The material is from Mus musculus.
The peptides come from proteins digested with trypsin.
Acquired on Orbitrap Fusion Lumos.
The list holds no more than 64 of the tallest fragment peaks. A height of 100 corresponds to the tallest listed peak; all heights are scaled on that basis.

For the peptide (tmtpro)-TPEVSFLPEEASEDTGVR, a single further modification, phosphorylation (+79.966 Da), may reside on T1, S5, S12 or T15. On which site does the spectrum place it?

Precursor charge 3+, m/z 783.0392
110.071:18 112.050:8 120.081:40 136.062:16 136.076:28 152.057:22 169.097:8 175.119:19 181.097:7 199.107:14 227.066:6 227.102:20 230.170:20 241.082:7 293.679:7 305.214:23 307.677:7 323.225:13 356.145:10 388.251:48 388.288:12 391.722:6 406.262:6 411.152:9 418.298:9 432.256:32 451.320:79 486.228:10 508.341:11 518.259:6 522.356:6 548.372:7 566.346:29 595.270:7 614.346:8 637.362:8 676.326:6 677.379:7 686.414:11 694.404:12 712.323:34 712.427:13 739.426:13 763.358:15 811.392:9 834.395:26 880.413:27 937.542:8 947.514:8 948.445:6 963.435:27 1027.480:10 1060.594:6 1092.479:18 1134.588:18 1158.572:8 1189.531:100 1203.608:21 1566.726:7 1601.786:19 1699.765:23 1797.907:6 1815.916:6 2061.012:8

On the basis of b1 at 486.228, b3 at 712.323 and b4 at 811.392, the site that fits is T1, not S5. The fragment evidence, b3 at 712.323, y9 at 963.435 and y11 at 1189.531, agrees with T1 but not with S12. Ion(s) y4 at 432.256, b3 at 712.323 and y11 at 1189.531: match for T1, no match for T15. It sits on T1: (tmtpro)-T(ph)PEVSFLPEEASEDTGVR.

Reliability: 99%
Fragment assignments: 1189.531 y11, 120.081 Imm-F, 712.323 b3, 432.256 y4, 880.413 b5-H2O, 963.435 y9, 834.395 y8, 305.214 whole tag, 175.119 y1, 1092.479 y10, 763.358 y7, 356.145 int PEE, 486.228 b1, 1027.480 b6-H2O, 811.392 b4, 614.346 b3-H3PO4, 1158.572 b7, 947.514 b6-H3PO4, 1566.726 b11-H2O, 595.270 y11++, 676.326 y6, 1060.594 b7-H3PO4